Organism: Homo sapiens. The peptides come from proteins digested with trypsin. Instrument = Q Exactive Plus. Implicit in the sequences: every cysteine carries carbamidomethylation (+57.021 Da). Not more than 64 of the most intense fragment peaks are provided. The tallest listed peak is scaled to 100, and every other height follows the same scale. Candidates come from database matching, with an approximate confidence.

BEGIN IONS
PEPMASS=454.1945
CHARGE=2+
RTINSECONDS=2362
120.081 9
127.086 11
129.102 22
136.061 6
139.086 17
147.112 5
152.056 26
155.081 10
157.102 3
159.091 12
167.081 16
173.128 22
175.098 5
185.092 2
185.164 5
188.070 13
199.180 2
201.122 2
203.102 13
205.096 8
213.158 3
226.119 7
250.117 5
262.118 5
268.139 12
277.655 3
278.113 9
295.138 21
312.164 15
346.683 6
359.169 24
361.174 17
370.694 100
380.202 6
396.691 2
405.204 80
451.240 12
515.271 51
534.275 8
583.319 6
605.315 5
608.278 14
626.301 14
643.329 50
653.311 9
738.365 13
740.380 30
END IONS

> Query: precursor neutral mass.
Take the m/z, subtract 1.00728, multiply what remains by 2, and you get 906.374 Da.

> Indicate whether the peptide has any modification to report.
Modified: yes (phosphorylation on S1).

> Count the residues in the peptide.
7 amino acid residues.

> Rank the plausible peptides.
S(+79.97)PQRPGW (very strong)

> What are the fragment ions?
- y6++, 370.69
- parent-H3PO4++, 405.20
- y4, 515.27
- y5, 643.33
- y6, 740.38
- y3, 359.17
- b3-H3PO4, 295.14
- b2-H3PO4, 167.08
- y5-NH3, 626.30
- imm. W, 159.09
- b4-H3PO4, 451.24
- int. PG-CO, 127.09
- int. PG, 155.08
- y1, 205.10
- int. PQ, 226.12
- b6-H3PO4, 605.32
- y2, 262.12

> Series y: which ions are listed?
y1, y2, y3, y4, y5 and y6.

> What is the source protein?
Serine/arginine repetitive matrix protein 2 (SRRM2, Q9UQ35), residues 536 to 542.

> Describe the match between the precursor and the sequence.
Calculation gives m/z 454.1947, hence an error of -0.5 ppm.